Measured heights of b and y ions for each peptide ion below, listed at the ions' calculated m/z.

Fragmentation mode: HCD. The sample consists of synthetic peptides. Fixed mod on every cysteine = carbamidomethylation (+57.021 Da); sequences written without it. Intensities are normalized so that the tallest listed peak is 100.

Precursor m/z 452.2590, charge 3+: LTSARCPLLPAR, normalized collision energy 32
172.108	3	y3(2+)
175.119	16	y1
215.139	9	b2
228.650	1	y4(2+)
246.156	2	y2
333.719	1	y6(2+)
343.209	28	y3
345.174	1	b6(2+)
393.700	2	b7(2+)
413.734	1	y7(2+)
450.242	1	b8(2+)
456.293	12	y4
491.784	2	y8(2+)
527.303	6	y9(2+)
529.309	1	b5
569.377	2	y5
570.819	100	y10(2+)
590.829	1	b11(2+)
621.343	73	y11(2+)
666.430	9	y6
689.340	3	b6
786.393	2	b7
826.460	4	y7
899.477	6	b8
1012.561	1	b9

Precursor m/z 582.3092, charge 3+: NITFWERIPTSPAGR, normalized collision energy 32
175.119	5	y1
200.619	1	y4(2+)
228.134	16	b2
244.135	1	y5(2+)
303.178	1	y3
329.182	4	b3
343.185	4	y7(2+)
400.230	4	y4
474.240	1	b7(2+)
476.250	1	b4
477.778	6	y9(2+)
487.262	4	y5
542.299	8	y10(2+)
588.310	4	y6
635.339	25	y11(2+)
685.363	13	y7
708.873	28	y12(2+)
759.397	100	y13(2+)
798.447	2	y8
815.939	2	y14(2+)
947.473	1	b7
1060.557	1	b8

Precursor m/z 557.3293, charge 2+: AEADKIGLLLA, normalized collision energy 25
201.087	56	b2
203.139	55	y2
272.124	7	b3
316.223	6	y3
387.151	5	b4
399.721	5	b8(2+)
429.307	1	y4
456.263	34	b9(2+)
457.289	1	y9(2+)
486.329	2	y5
512.805	19	b10(2+)
515.246	4	b5
521.811	1	y10(2+)
599.413	2	y6
628.330	7	b6
685.352	3	b7
727.508	3	y7
798.436	29	b8
842.535	10	y8
911.520	100	b9
913.572	42	y9
1024.604	3	b10
1042.614	1	y10

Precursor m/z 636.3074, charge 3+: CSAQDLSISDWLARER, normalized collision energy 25
175.119	2	y1
248.070	24	b2
319.107	15	b3
415.735	8	y6(2+)
447.166	6	b4
516.765	5	y8(2+)
562.193	3	b5
573.307	7	y9(2+)
616.823	32	y10(2+)
673.365	23	y11(2+)
730.878	48	y12(2+)
794.908	52	y13(2+)
830.426	100	y14(2+)
873.942	31	y15(2+)

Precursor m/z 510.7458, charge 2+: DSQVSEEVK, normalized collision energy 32
147.113	41	y1
203.066	22	b2
246.181	24	y2
331.125	17	b3
375.224	11	y3
430.193	8	b4
504.266	7	y4
591.298	100	y5
646.268	7	b6
690.367	77	y6
818.425	17	y7

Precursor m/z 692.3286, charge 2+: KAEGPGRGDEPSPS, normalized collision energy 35
106.050	3	y1
200.139	8	b2
203.103	100	y2
290.135	8	y3
329.182	9	b3
386.203	4	b4
387.187	13	y4
434.717	4	b9(2+)
499.239	6	b10(2+)
516.230	4	y5
547.765	8	b11(2+)
591.281	41	b12(2+)
639.807	11	b13(2+)
868.427	15	b9
997.470	19	b10
998.454	19	y10
1055.475	16	y11
1181.555	15	b12
1184.518	15	y12
1255.555	14	y13

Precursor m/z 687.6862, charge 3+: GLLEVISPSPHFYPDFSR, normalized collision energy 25
171.113	14	b2
175.119	3	y1
284.197	23	b3
409.219	6	y3
413.239	20	b4
512.308	19	b5
534.749	2	y8(2+)
583.275	13	y9(2+)
621.299	6	y5
625.392	5	b6
626.791	4	y10(2+)
675.317	54	y11(2+)
712.424	4	b7
718.833	82	y12(2+)
775.375	100	y13(2+)
784.362	5	y6
824.910	67	y14(2+)
889.431	57	y15(2+)
900.454	5	b16(2+)
931.431	4	y7
945.973	14	y16(2+)
1165.542	3	y9

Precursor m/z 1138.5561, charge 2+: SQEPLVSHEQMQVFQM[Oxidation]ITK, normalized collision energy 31
147.113	8	y1
216.098	67	b2
248.160	39	y2
345.140	55	b3
361.245	30	y3
442.193	16	b4
508.280	33	y4
555.277	30	b5
636.339	28	y5
654.346	44	b6
697.822	27	b12(2+)
747.356	34	b13(2+)
811.887	12	y13(2+)
861.421	26	y14(2+)
878.437	27	b8
884.920	13	b15(2+)
958.438	12	b16(2+)
966.490	100	y16(2+)
1007.479	36	b9
1010.534	14	y8
1135.538	27	b10
1141.574	9	y9
1266.578	13	b11
1269.633	12	y10
1394.637	26	b12
1398.676	16	y11
1493.705	48	b13
1535.734	15	y12
1622.766	29	y13

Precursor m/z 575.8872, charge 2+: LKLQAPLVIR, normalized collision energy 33
175.119	8	y1
242.186	29	b2
288.203	3	y2
299.208	1	y5(2+)
355.270	16	b3
387.271	2	y3
398.756	1	y7(2+)
455.298	1	y8(2+)
483.329	2	b4
500.355	1	y4
519.345	28	y9(2+)
554.366	3	b5
597.408	41	y5
651.419	2	b6
668.445	41	y6
764.503	1	b7
796.504	59	y7
863.571	1	b8
909.588	100	y8
1037.683	2	y9

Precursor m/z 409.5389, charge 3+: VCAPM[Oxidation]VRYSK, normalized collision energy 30
147.113	12	y1
234.145	5	y2
260.106	11	b2
397.208	2	y3
448.737	100	y7(2+)
484.255	33	y8(2+)
553.309	6	y4
564.270	17	y9(2+)
652.378	10	y5
799.413	12	y6
896.466	37	y7